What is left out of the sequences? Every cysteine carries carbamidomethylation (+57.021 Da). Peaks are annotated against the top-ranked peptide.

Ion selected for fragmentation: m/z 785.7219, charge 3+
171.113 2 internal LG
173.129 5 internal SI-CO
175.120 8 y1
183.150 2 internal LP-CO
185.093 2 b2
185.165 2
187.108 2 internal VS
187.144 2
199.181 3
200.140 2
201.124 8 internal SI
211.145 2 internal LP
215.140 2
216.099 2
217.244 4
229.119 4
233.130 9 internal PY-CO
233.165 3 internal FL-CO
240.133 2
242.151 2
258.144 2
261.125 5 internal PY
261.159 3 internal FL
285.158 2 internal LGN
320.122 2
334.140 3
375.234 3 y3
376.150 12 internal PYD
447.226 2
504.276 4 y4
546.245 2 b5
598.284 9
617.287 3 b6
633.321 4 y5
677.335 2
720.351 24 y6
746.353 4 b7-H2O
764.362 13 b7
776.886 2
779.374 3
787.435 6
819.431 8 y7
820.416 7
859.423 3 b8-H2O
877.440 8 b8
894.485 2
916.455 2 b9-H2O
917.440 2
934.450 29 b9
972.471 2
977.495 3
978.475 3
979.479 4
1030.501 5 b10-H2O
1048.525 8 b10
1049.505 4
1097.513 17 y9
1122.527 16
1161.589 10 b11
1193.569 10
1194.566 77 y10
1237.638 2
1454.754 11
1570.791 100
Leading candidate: SPPYTAFLGNLPYDVSEESIR
Assignment confidence: 0.99
Could also be: none found
PTMs: none
Molecular formula: C107H159N25O35
Bonds covered: 15 of 20
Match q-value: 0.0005
Source protein: Eukaryotic translation initiation factor 4B (eif4bb, F1Q8G3)
Position in protein: 93-113
Organism: Danio rerio
Neutral mass: 2354.144 Da

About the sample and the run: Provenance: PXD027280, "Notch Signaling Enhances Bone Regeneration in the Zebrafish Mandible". The sample comes from Danio rerio. The sample: material: regenerating mandible tissue. Proteins were digested with trypsin. The mass spectrometer used for acquisition was Q Exactive HF. These are deconvoluted peaks, so an ion of higher charge, the precursor included, can appear at its 1+ m/z.